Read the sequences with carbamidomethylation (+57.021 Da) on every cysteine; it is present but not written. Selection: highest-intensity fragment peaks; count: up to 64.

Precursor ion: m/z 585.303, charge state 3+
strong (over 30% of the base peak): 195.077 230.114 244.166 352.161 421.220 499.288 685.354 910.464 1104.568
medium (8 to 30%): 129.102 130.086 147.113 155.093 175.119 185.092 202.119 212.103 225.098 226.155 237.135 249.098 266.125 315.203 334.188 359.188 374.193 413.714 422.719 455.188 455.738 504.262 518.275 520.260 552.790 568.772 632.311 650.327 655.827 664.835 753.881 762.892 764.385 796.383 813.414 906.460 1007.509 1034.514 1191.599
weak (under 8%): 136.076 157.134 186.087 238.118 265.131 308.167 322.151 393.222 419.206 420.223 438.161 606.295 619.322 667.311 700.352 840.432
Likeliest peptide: TQPVHSPPPQGEPSAPK
Conf.: 0.99
Alternative assignments: none found
Mods: none | Molecular formula: C77H120N22O25 | Monoisotopic mass: 1752.8795 Da | Share of listed intensity explained: 72% | Bond coverage: 12 of 16 | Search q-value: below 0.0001
What each peak is:
m/z 129.102: y1-H2O
m/z 130.086: y1-NH3
m/z 147.113: y1
m/z 185.092: internal SP
m/z 186.087: internal QG
m/z 202.119: a2
m/z 212.103: b2-H2O
m/z 225.098: internal HS
m/z 226.155: y2-H2O
m/z 230.114: b2
m/z 237.135: internal VH
m/z 244.166: y2
m/z 315.203: y3
m/z 322.151: internal HSP
m/z 334.188: internal PVH
m/z 374.193: b7++
m/z 413.714: b8-H2O++
m/z 419.206: internal HSPP
m/z 420.223: internal PPPQ
m/z 421.220: internal PVHS
m/z 422.719: b8++
m/z 455.738: y9++
m/z 499.288: y5
m/z 504.262: y10++
m/z 518.275: internal PVHSP
m/z 552.790: y11++
m/z 632.311: b6-H2O
m/z 650.327: b6
m/z 655.827: y13-H2O++
m/z 664.835: y13++
m/z 685.354: y7
m/z 762.892: y15++
m/z 796.383: y8-NH3
m/z 813.414: y8
m/z 910.464: y9
m/z 1007.509: y10
m/z 1104.568: y11
m/z 1191.599: y12

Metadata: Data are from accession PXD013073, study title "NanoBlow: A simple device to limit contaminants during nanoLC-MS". Sample organism: Mus musculus. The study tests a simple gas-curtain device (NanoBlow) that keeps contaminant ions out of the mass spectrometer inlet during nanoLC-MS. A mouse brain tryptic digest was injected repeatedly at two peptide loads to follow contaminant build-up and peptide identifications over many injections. Sample details: material: brain tryptic digest; dose: 100 ng peptide injected. The protein sample was treated with trypsin for digestion. Instrument: Q Exactive; fragmentation: HCD.